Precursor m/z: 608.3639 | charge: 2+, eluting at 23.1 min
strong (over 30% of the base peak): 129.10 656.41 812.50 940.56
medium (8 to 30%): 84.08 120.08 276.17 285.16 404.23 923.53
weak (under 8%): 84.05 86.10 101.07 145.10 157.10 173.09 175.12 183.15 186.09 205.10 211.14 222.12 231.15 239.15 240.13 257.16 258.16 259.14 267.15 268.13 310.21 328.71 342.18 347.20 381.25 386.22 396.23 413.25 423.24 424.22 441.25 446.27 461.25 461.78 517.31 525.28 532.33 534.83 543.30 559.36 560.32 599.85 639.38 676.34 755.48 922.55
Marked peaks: 175.12 is y1, 347.20 is y3, 446.27 is y4, 559.36 is y5, 656.41 is y6, 328.71 is y6²⁺, 755.48 is y7, 812.50 is y8, 534.83 is y10²⁺, 276.17 is b2, 404.23 is b3, 461.25 is b4, 560.32 is b5, 940.56 is b9, 639.38 is y6-NH3, 258.16 is b2-H2O, 259.14 is b2-NH3, 386.22 is b3-H2O, 543.30 is b5-NH3, 922.55 is b9-H2O, 923.53 is b9-NH3, 461.78 is b9-H2O²⁺, 532.33 is a5, 599.85 is precursor-NH3²⁺, 129.10 is GV-CO internal, 145.10 is AT-CO internal, 157.10 is GV internal, 173.09 is AT internal, 183.15 is PL-CO internal, 186.09 is QG internal, 211.14 is PL internal, 257.16 is KQ internal, 285.16 is QGV internal, 310.21 is VPL internal, 381.25 is PLVA internal, 413.25 is KQGV internal, 84.05 is imm(Q-NH3), 84.08 is imm(K-NH3), 86.10 is imm(L/I), 101.07 is imm(Q), 120.08 is imm(F)
Peptide: FKQGVPLVATR - confident, 99%
Modifications: none | Chemical formula: C56H94N16O14 | Monoisotopic mass: 1214.7135 Da | Precursor mass error: -0.2 ppm | Backbone bonds with an ion: 10 of 10 | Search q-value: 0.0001 | Source protein: Cell surface protein (MXAN_4442, Q1D410) | Residues: 472-482 | Species: Myxococcus xanthus | Precursor neutral mass: 1214.713 Da | Residues the ladder does not order: none

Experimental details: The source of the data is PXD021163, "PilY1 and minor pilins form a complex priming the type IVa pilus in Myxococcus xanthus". The sample was obtained from Myxococcus xanthus DK 1622. Digestion protease: trypsin. The instrument used was Q Exactive.